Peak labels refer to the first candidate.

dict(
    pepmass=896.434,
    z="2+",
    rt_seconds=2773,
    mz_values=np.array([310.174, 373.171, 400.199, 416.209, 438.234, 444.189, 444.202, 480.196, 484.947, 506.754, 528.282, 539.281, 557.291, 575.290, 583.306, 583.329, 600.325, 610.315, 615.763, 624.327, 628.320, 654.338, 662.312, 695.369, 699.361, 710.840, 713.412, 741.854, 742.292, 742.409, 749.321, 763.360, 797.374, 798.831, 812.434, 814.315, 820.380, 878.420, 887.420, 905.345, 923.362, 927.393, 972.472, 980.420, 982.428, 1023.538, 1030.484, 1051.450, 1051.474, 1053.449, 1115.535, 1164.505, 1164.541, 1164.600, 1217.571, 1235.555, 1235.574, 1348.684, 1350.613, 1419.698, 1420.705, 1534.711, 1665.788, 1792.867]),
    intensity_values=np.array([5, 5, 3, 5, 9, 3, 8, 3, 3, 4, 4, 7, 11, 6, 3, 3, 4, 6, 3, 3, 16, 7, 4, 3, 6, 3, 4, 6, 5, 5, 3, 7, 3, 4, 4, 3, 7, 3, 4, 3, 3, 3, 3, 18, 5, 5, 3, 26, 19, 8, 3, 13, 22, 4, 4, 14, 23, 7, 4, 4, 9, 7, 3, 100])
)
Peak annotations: 310.174 y2 +YK; 438.234 y4 +GA; 575.290 y5 +H; 662.312 y6 +S; 763.360 y7 +T; 820.380 y8 +G; 980.420 y9 +C(cam); 1051.474 y10 +A; 1164.541 y11 +I; 1235.574 y12 +A; 1348.684 y13 +L; 1419.698 y14 +A; 1534.711 y15 +D; 373.171 b4; 444.202 b5 +A; 557.291 b6 +L; 628.320 b7 +A; 812.434 b9 +IA; 972.472 b10 +C(cam); 1217.571 b13 +GTS; 741.854 b16++ +HGA; 539.281 b6-H2O; 610.315 b7-H2O; 416.209 a5; 887.420 p-H2O++
Top hit: TGVDALAIAC(cam)GTSHGAYK
Assignment confidence: confident
Chemical formula: C76H122N22O26S
Bond coverage: 13 of 17
Neutral mass: 1790.853 Da
Residues the ladder does not order: T1-V3, G15-A16, Y17-K18

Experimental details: Enzyme: trypsin. For these measurements the instrument was timsTOF Pro.